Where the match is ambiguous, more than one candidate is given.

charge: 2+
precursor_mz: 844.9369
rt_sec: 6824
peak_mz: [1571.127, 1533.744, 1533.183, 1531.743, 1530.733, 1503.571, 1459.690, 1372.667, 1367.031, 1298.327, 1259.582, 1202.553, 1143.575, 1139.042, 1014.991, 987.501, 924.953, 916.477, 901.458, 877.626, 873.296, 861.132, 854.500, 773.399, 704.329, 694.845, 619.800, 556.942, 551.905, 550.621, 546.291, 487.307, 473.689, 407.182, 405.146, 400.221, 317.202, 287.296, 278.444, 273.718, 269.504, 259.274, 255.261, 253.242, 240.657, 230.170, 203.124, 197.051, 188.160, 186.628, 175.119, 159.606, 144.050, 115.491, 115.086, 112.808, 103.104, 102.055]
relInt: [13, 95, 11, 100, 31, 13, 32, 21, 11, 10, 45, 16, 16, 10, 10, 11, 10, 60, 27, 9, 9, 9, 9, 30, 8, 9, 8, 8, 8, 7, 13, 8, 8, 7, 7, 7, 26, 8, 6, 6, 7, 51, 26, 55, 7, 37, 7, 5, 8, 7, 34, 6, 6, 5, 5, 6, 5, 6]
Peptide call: (+229.16)-SIGGNDQLEELER, probability 99%
Precursor error: +0.7 ppm | Backbone bonds with an ion: 7 of 12 | Protein match: Glutaredoxin 3 (MGAL_10B013905, A0A8B6FCK0) | Protein positions: 80-92 | Neutral mass: 1687.859 Da | Residues the ladder does not order: G4-D6, L8-E9, E10-E12
Interpreted peaks:
- imm. E, 102.055
- y1, 175.119
- intact tag, 230.170
- b1, 317.202
- y3-NH3, 400.221
- b3, 487.307
- y4, 546.291
- b6, 773.399
- b7, 901.458
- y7, 916.477
- b9, 1143.575
- y10, 1202.553
- y11, 1259.582
- y12, 1372.667

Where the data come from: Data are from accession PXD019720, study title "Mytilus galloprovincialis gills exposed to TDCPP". Species of origin: Mytilus galloprovincialis. Sample details: run type: fraction series; material: gills; mixed conditions: control, solvent control (acetone) and TDCPP 10 µg/L at 7 and 28 days; extract: high pH reversed-phase peptide fraction; fraction: fraction 1. The digest was prepared with trypsin. Mass spectrometer used: LTQ Orbitrap Elite.